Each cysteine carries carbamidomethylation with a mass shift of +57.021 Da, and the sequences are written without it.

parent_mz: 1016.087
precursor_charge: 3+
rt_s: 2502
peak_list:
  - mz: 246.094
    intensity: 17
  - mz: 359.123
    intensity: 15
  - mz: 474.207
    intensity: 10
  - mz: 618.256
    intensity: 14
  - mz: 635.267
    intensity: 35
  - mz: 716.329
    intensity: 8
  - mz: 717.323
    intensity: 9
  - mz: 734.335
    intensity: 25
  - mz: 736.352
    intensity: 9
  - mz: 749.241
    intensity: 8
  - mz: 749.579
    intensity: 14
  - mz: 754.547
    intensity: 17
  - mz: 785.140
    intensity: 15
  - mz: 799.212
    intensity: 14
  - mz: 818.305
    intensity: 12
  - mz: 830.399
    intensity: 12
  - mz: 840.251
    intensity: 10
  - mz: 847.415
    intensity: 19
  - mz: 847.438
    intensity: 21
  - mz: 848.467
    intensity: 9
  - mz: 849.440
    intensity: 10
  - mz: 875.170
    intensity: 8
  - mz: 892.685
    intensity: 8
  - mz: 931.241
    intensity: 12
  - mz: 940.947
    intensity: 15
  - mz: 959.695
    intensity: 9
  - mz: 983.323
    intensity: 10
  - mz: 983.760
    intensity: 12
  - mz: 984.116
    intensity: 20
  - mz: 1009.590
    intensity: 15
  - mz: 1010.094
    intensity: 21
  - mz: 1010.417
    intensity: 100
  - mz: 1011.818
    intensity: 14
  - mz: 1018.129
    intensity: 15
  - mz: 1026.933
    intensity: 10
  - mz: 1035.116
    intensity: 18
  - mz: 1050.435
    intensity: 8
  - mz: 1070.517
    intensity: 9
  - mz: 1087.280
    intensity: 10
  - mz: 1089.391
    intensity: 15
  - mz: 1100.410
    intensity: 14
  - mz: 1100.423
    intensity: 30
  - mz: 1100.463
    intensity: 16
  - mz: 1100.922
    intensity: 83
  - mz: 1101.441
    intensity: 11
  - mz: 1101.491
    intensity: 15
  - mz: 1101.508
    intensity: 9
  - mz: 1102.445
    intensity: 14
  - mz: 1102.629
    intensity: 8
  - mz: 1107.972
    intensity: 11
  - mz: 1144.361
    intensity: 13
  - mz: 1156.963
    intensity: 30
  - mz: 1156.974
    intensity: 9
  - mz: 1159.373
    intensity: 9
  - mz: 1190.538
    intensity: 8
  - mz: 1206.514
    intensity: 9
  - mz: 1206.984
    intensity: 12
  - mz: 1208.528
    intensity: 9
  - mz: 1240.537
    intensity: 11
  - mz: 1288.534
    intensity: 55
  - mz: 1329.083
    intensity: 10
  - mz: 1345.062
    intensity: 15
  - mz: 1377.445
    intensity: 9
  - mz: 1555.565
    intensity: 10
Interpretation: ENDLYVLPPLQEEEKHS(+79.97)S(+79.97)EEEDEK
ID confidence: 0.60
Other possibilities: anything else, probability 0.40
Observed mass: 3045.239 Da
Fragment matches: 359.12: b3 | 635.27: b5 | 716.33: b6-H2O | 717.32: b6-NH3 | 734.34: b6 | 830.40: b7-NH3 | 847.42: b7 | 1010.09: parent-H2O+++ | 1010.42: parent-NH3+++ | 1100.42: y17++ | 1107.97: y18-H3PO4++ | 1156.96: y18++ | 1206.51: y19++ | 1377.45: y10

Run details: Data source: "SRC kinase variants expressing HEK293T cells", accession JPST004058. Sample species: Homo sapiens. The sample: strain: HEK293T; material: cell lysate; extract: TiO2 phosphopeptide enrichment. Cleaved with trypsin.